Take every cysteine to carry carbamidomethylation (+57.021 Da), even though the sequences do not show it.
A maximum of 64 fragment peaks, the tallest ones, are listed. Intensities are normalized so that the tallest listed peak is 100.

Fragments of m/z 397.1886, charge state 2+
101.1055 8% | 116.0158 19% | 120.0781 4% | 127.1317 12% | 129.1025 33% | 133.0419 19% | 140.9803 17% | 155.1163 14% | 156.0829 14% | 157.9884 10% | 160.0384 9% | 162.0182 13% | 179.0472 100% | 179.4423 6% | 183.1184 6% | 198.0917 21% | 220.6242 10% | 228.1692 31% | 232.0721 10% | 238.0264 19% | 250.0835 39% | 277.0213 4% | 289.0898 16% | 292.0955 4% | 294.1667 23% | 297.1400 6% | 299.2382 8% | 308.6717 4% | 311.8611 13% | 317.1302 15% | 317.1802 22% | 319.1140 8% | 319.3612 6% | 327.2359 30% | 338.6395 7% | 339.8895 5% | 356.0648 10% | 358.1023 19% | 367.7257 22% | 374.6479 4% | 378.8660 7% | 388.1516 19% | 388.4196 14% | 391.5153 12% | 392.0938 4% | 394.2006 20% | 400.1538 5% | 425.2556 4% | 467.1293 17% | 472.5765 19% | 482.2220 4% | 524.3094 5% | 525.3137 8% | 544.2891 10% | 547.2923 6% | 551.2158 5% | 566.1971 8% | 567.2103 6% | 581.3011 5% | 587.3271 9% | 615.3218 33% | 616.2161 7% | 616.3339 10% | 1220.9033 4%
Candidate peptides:
* KVVGCAC | moderate, 80%
* another sequence or form | very low, 20%
Precursor neutral mass: 792.363 Da
Matched peaks:
y1	179.0472
y2	250.0835
b6	615.3218
b2	228.1692
b3	327.2359
Imm-C(cam)	133.0419
y4	467.1293
b5	544.2891
y2-H2O	232.0721
a6	587.3271
y5	566.1971
a1	101.1055
a3	299.2382

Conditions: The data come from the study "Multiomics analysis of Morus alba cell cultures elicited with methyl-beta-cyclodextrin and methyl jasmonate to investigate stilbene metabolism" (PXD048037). Sample species: Morus alba. Conditions of this sample: material: suspension culture cells; extract: total protein, phenol extraction, tryptic digest. Peptides were generated by digestion with trypsin. Instrument = 6550 iFunnel Q-TOF LC/MS; fragmentation = CID.